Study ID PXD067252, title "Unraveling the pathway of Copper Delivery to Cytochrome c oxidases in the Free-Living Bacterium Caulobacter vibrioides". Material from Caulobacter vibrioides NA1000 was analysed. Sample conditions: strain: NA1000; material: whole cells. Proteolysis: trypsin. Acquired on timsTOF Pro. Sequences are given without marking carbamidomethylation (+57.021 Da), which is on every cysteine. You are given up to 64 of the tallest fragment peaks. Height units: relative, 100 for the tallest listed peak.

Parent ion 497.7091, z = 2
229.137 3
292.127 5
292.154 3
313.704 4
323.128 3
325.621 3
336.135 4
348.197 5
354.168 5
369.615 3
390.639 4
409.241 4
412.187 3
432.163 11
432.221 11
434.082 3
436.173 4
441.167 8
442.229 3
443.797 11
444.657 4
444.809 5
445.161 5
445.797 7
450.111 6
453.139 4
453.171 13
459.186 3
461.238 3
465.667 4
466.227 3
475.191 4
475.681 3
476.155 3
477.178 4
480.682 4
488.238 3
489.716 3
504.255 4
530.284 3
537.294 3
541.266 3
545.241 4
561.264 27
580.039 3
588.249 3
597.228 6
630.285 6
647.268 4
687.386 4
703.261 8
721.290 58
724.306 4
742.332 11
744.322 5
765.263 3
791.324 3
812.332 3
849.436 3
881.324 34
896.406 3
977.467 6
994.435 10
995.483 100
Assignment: LCCEAADR, 98%
Modified residues: only the fixed ones; Chemical formula: C37H63N13O15S2; Calculated monoisotopic mass: 993.4008 Da; Backbone bonds with an ion: 4 of 7; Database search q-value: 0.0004; Protein match: Acyl-CoA dehydrogenase (CCNA_03567, A0A0H3CCJ4); Taxon: Caulobacter vibrioides; Precursor neutral mass: 993.404 Da
Ion assignments:
432.163: y7-H2O++
432.221: y4+
441.167: y7++
450.111: internal CCE
561.264: y5+
721.290: y6+
881.324: y7+